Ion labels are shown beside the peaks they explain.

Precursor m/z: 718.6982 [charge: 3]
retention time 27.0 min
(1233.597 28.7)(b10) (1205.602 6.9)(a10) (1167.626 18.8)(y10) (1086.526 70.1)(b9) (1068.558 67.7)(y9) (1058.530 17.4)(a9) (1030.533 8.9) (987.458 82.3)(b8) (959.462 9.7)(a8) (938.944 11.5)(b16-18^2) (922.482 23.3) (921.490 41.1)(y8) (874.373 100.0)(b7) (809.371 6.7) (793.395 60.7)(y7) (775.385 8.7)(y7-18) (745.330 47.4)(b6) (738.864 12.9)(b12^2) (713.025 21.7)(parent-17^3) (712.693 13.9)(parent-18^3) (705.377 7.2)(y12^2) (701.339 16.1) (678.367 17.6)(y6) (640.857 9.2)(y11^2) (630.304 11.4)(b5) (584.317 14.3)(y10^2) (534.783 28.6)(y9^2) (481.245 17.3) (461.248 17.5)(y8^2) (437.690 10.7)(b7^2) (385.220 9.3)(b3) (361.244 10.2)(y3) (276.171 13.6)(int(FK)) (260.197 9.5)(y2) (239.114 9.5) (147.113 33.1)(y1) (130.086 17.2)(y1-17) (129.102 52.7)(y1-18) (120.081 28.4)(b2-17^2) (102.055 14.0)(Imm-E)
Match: RVEMNDELVFKDTSETIK
Chance of being right: 99%
Modified residues: none | Calculated monoisotopic mass: 2153.0674 Da | Intensity explained: 92% | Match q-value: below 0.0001 | Stretches of unproven order: R1-E3, M4-N5, T13-E15

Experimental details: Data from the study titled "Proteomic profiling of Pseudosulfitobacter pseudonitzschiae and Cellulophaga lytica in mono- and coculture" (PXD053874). Species in the dataset: Cellulophaga lytica and Pseudosulfitobacter pseudonitzschiae. Sample details: material: cells from agar colonies; medium: RMAR agar (1.2% agar). The enzyme used for digestion was trypsin. The peptide ions were fragmented by HCD; the mass spectrometer was Orbitrap Exploris 480.